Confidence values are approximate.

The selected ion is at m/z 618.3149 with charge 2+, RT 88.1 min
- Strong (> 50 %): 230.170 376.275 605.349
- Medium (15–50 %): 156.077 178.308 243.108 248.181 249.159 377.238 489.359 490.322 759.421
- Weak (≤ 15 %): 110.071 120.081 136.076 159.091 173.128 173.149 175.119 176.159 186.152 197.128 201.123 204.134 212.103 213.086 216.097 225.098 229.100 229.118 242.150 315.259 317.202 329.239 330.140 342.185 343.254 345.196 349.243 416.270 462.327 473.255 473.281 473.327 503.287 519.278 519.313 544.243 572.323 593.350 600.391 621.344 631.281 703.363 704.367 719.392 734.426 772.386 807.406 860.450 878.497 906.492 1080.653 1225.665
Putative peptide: [+229.1629]-FLDPGFSSH
Confidence: 0.99
Elemental formula: C55[13C]4H83N12[15N]O16; Calculated mass: 1234.6185 Da; Cleavages seen: 7 of 8; Protein match: Aminopeptidase NAALADL1 (Naaladl1, Q7M758); Order taken from the database: P4-G5
Marked peaks: 230.170 is tag ion, 605.349 is b3, 156.077 is y1, 759.421 is b5, 243.108 is y2, 377.238 is b1, 490.322 is b2, 120.081 is imm F, 330.140 is y3, 631.281 is y6, 225.098 is y2-H2O, 878.497 is a6, 110.071 is imm H, 349.243 is a1, 462.327 is a2, 906.492 is b6

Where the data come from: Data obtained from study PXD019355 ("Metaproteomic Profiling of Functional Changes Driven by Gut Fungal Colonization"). The sample was obtained from Mus musculus. Experimental condition: material: jejunal tissue. Proteins were digested with trypsin. Mass spectrometer Orbitrap Fusion Lumos, fragmentation HCD.